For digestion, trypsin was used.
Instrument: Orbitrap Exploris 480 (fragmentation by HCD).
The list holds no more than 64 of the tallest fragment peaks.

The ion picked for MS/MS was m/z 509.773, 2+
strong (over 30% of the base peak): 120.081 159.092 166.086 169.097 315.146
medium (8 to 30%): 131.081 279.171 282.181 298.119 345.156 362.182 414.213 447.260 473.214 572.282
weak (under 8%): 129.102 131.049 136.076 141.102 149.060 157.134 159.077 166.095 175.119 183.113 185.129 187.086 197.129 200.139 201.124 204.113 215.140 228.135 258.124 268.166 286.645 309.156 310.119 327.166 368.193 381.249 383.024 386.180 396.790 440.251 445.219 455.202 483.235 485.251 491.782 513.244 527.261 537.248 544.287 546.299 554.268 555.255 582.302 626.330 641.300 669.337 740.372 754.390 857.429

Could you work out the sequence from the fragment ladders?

Precursor neutral mass is 1017.531 Da (m/z 509.773, charge state 2+).

With water plus a proton (19.018) as the starting point, the y ladder from the C-terminus reads:
y1 166.086: +147.068 = F
y2 279.171: +113.085 = L/I
y4 447.260: +168.089 = maybe A + P; order not shown
Last y ion to MH+: 571.28 = an unassigned stretch

From the N-terminus, the b series, with one proton (1.007) as its origin:
b2 159.077: +158.070 = maybe A + S, or G + T; order not shown
b3 345.156: +186.079 = W
b4 473.214: +128.058 = Q
b5 572.282: +99.068 = V
b6 669.337: +97.055 = P
b7 740.372: +71.035 = A
Delta (MH+ - H2O - last b): 260.16 = maybe F + L/I; order not shown

These steps get as far as (158.070 Da)WQVPALF, leaving the gaps open. I and L are not distinguished.

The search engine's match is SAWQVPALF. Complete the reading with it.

158.070 = SA (calculated 158.069)
Its calculated mass is 1017.528 Da, and the precursor gives 1017.531.

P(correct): 0.99
Fragment matches: imm. F (120.081), a2 (131.081), internal PA-28 (141.102), internal AL-28 (157.134), b2 (159.077), imm. W (159.092), y1 (166.086), internal PA (169.097), internal AL (185.129), internal VP (197.129), internal QV-28 (200.139), internal QV (228.135), internal AW (258.124), internal VPA (268.166), y2 (279.171), internal PAL (282.181), internal WQ (315.146), b3 (345.156), internal VPAL (381.249), internal AWQ (386.180), internal WQV (414.213), a4 (445.219), y4 (447.260), b4-18 (455.202), b4 (473.214), internal AWQV (485.251), a5 (544.287), b5-18 (554.268), b5-17 (555.255), b5 (572.282), b6 (669.337), b7 (740.372)